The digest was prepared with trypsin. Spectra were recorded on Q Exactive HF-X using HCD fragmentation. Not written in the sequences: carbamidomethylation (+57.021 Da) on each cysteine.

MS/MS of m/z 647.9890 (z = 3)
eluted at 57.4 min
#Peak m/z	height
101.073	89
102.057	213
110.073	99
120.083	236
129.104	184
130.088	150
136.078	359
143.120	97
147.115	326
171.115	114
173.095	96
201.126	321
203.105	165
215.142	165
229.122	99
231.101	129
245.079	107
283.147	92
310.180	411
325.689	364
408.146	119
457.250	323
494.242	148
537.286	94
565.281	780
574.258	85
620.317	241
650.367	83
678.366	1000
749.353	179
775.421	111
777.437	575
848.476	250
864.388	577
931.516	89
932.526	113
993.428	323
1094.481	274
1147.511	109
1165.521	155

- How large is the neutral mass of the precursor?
  The m/z less the proton mass (1.00728), all multiplied by 3, is 1940.945 Da.

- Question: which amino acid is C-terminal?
  Lysine [K].

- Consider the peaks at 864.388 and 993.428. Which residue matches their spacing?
  Between the peaks lies a gap of 129.040, matching glutamate (E), for which the residue mass is 129.043.

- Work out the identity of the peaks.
  101.073 imm. Q, 102.057 imm. E, 110.073 imm. H, 120.083 imm. F, 129.104 y1-H2O, 130.088 y1-NH3, 136.078 imm. Y, 143.120 int VA-CO, 147.115 y1, 171.115 int VA, 173.095 int AT, 201.126 a2, 203.105 int TE-CO, 229.122 b2, 231.101 int TE, 245.079 int ED, 283.147 b5++, 310.180 y2, 408.146 int DEY, 457.250 y3, 494.242 b4, 537.286 a5, 565.281 b5, 574.258 y9-H2O++, 620.317 y4, 650.367 a6, 678.366 b6, 777.437 b7, 848.476 b8, 864.388 y6, 931.516 b9-H2O, 993.428 y7, 1094.481 y8, 1147.511 y9-H2O, 1165.521 y9

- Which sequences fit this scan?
  DLQHAIVATEDEYFYK
Probability correct: 0.99

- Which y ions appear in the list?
  y1, y2, y3, y4, y6, y7, y8 and y9.

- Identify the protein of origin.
  Penicillin-binding protein (MX635_13215, A0AAW8REA8, Carnobacterium divergens), residues 216 to 231 (shared; other genes: 1).